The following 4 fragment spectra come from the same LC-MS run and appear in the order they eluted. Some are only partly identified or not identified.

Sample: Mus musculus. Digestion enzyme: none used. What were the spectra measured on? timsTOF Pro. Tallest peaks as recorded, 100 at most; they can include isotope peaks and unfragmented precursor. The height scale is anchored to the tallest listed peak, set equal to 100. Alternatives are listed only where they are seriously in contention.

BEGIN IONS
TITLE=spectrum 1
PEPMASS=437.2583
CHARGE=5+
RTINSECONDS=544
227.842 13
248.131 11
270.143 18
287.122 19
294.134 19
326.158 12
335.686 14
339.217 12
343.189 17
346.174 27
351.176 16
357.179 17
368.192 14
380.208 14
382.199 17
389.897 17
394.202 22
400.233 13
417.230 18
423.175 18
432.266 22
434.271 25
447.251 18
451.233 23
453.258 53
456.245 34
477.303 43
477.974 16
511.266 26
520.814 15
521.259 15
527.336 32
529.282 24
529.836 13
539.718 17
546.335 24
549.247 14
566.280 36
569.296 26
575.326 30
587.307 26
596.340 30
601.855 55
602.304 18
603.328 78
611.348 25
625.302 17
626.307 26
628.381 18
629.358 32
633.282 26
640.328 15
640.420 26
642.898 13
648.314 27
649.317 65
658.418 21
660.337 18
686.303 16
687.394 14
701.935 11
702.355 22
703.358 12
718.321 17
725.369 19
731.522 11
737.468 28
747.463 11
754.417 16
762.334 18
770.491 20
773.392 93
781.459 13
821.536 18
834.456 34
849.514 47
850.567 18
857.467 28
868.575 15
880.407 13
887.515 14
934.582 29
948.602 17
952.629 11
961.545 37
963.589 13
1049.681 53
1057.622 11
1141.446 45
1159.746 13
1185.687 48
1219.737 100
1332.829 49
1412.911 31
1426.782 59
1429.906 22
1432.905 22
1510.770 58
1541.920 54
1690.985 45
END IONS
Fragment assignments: 821.536 is y7, 546.335 is y9(2+), 1219.737 is y10, 1332.829 is y11, 1429.906 is y12, 477.303 is y12(3+), 603.328 is b10(2+), 658.418 is y11-NH3(2+), 770.491 is y13-H2O(2+), 368.192 is b6-H2O(2+)
Proposed peptide: NWRPAQPLKNRKIKASFK
ID confidence: favoured

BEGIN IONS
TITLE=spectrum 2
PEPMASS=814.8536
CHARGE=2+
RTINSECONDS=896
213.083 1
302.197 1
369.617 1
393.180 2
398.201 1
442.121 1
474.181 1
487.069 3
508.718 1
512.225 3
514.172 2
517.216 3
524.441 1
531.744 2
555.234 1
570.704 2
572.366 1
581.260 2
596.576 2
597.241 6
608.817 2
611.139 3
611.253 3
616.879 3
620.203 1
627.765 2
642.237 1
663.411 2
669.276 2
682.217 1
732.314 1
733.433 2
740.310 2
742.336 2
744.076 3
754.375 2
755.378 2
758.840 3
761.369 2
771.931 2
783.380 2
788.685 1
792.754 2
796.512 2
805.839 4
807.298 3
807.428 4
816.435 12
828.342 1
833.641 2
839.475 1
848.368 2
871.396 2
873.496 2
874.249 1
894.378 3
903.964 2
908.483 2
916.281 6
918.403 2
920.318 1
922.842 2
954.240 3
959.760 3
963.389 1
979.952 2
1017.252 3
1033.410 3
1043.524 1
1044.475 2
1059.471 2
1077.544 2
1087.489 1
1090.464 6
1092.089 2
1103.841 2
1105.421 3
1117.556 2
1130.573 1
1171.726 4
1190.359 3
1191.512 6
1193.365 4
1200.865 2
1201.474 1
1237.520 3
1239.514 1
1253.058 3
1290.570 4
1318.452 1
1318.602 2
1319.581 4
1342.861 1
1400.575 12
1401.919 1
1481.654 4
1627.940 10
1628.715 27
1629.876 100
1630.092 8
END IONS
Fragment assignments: 848.368 is y6, 1237.520 is y10, 1400.575 is y11, 918.403 is b8, 517.216 is b9(2+), 1318.602 is b11, 1481.654 is b12, 508.718 is b9-NH3(2+), 732.314 is b12-H2O(2+), 805.839 is parent-H2O(2+)
Proposed peptide: IDYKSCAHDWVYE
ID confidence: favoured

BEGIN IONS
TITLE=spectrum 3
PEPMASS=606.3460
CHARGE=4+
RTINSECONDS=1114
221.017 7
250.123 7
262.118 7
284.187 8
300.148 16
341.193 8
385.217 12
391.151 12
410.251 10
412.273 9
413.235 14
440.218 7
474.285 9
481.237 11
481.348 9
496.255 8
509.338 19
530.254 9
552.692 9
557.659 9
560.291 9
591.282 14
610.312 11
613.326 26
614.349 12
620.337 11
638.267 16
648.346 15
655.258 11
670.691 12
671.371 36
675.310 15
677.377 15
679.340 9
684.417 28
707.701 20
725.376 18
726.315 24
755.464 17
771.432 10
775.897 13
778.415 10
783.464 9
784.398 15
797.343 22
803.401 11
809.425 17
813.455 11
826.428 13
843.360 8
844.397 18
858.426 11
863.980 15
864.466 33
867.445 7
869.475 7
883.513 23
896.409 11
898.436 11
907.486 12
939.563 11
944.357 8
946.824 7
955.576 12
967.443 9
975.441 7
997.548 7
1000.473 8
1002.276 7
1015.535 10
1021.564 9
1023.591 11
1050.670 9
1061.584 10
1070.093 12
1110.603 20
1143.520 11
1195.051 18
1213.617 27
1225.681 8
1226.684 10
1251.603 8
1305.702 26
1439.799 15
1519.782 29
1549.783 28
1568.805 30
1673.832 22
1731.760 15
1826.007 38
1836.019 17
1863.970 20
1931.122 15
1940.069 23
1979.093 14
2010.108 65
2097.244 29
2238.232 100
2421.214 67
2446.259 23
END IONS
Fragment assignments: 474.285 is y4, 684.417 is y6, 755.464 is y7, 771.432 is y14(2+), 863.980 is y16(2+), 1826.007 is y17, 2010.108 is y19, 1070.093 is y20(2+), 2238.232 is y21, 413.235 is b4, 1836.019 is b18, 1061.584 is y20-NH3(2+), 1110.603 is b11-NH3, 648.346 is b13-NH3(2+)
Proposed peptide: AIVEALVGKDMANQVKAPLVLKD
ID confidence: probable
PTMs: none
Mass error: -4.8 ppm

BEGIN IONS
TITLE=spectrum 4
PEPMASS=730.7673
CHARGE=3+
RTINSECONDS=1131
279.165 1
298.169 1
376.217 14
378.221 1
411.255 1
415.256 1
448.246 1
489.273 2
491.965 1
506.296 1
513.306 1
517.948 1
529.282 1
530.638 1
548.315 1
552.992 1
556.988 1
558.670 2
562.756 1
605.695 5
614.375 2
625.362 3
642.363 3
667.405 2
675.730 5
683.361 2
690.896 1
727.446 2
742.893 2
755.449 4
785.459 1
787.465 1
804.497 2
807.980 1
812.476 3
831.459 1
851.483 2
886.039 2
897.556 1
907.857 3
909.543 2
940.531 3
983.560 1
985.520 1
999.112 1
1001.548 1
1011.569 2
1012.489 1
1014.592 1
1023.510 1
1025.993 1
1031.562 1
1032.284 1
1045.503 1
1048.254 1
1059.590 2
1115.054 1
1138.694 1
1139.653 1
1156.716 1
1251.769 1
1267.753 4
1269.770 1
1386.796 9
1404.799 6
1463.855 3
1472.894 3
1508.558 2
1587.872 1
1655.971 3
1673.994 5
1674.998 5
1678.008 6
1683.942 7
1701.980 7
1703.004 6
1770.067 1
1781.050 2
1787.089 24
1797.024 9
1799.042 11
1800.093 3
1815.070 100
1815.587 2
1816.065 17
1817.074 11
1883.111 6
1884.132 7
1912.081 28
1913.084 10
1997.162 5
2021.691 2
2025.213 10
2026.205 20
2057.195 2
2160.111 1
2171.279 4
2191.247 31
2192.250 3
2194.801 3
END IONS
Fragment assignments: 279.165 is y2, 376.217 is y3, 529.282 is b4, 642.363 is b5, 755.449 is b6, 812.476 is b7, 940.531 is b8, 1011.569 is b9, 506.296 is b9(2+), 1139.653 is b10, 1267.753 is b11, 1404.799 is b12, 1701.980 is b15, 851.483 is b15(2+), 1815.070 is b16, 1912.081 is b17, 2025.213 is b18, 1386.796 is b12-H2O, 1683.942 is b15-H2O, 1797.024 is b16-H2O, 614.375 is a5, 411.255 is int PSLI, 1816.065 is b16 M+1, 1817.074 is b16 M+2, 1913.084 is b17 M+1, 2026.205 is b18 M+1
Proposed peptide: MLRQILGQAKKHPSLIPLF
ID confidence: secure
PTMs: none
Mass error: -3.2 ppm